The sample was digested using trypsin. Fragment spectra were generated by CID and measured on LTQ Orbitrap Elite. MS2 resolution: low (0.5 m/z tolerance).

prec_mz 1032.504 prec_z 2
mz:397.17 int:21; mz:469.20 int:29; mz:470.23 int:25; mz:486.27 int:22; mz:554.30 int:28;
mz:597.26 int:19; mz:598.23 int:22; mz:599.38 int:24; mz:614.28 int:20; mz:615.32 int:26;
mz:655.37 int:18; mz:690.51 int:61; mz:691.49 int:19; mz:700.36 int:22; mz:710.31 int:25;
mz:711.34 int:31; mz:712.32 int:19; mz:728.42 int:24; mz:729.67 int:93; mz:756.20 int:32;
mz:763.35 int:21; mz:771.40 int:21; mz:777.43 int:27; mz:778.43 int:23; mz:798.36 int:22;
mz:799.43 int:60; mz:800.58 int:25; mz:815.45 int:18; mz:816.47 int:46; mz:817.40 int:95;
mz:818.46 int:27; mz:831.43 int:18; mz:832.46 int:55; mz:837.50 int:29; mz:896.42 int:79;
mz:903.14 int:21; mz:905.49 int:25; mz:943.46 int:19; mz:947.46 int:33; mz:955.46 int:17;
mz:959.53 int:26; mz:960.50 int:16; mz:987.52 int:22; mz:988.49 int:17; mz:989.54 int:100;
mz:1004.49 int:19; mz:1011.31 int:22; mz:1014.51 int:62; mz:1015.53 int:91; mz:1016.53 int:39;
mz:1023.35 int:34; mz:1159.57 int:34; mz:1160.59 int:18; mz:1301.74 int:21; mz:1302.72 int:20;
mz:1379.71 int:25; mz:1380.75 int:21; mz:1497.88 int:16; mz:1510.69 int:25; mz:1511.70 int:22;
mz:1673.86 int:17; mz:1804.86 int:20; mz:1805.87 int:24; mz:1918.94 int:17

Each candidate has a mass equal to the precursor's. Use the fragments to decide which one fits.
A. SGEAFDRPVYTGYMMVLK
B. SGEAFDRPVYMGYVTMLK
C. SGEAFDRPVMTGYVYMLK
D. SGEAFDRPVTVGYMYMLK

D fits best.

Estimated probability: 0.99
Fragment annotation:
y4	554.30
b13^2	690.51
y12^2	729.67
b14^2	756.20
b7	763.35
y6-NH3	831.43
a8	832.46
b15^2	837.50
y15^2	896.42
b16^2	903.14
y7	905.49
b9	959.53
b9+i	960.50
y8-NH3	987.52
y8-NH3+i	988.49
y8	1004.49
prec-H2O^2	1023.35
b11	1159.57
b11+i	1160.59
y11	1301.74
y11+i	1302.72
b13	1379.71
b13+i	1380.75
b14	1510.69
b14+i	1511.70
b15	1673.86
b16	1804.86
b16+i	1805.87